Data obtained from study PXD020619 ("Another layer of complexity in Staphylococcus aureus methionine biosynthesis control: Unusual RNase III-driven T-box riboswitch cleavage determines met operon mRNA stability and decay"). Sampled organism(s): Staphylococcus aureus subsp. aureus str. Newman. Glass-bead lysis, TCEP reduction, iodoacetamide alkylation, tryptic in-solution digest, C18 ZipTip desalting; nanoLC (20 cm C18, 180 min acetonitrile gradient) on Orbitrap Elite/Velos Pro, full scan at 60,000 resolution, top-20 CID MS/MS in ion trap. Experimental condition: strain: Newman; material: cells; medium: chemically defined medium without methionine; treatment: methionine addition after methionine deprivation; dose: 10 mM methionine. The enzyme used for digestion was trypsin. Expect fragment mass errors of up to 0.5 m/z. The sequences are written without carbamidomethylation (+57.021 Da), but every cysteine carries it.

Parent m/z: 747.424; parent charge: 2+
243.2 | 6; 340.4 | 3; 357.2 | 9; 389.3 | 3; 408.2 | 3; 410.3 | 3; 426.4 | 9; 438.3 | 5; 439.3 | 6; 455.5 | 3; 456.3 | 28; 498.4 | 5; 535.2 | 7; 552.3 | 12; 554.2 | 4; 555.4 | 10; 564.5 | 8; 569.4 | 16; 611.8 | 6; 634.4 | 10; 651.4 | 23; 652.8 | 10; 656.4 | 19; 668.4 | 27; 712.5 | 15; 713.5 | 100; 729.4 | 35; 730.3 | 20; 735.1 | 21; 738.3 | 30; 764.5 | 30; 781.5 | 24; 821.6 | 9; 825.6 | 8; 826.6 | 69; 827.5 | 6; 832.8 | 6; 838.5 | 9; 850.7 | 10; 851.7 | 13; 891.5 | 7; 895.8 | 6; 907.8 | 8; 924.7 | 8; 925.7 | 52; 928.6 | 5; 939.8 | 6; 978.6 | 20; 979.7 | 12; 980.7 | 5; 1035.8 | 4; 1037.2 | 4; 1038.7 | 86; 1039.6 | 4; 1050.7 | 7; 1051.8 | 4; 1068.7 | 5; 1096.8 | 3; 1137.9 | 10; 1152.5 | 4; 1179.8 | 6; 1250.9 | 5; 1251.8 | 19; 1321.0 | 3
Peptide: NQNVLVLGTEGTIK[+8.0142]
Confidence in the match: very strong
Other candidates: n/a
Modified residues: a heavy SILAC label on K14; Formula: C58[13C]6H112N16[15N]2O22; Calculated mass: 1492.8341 Da; Bond coverage: 9 of 13; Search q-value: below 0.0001; From protein: Glutamate racemase (murI, A6QG53); Position in protein: 108-121; Precursor neutral mass: 1492.833 Da; Stretches of unproven order: N1-Q2, G11-K14
Annotation: 243.2 b2 | 357.2 b3 | 426.4 y4 | 438.3 b4-H2O | 439.3 b4-NH3 | 456.3 b4 | 552.3 b5-NH3 | 555.4 y5 | 569.4 b5 | 651.4 b6-NH3 | 656.4 y6 | 668.4 b6 | 713.5 y7 | 738.3 precursor-H2O++ | 764.5 b7-NH3 | 781.5 b7 | 821.6 b8-NH3 | 826.6 y8 | 827.5 y8 iso1 | 838.5 b8 | 925.7 y9 | 1038.7 y10 | 1039.6 y10 iso1 | 1050.7 b10-H2O | 1051.8 b10-H2O iso1 | 1068.7 b10 | 1137.9 y11 | 1251.8 y12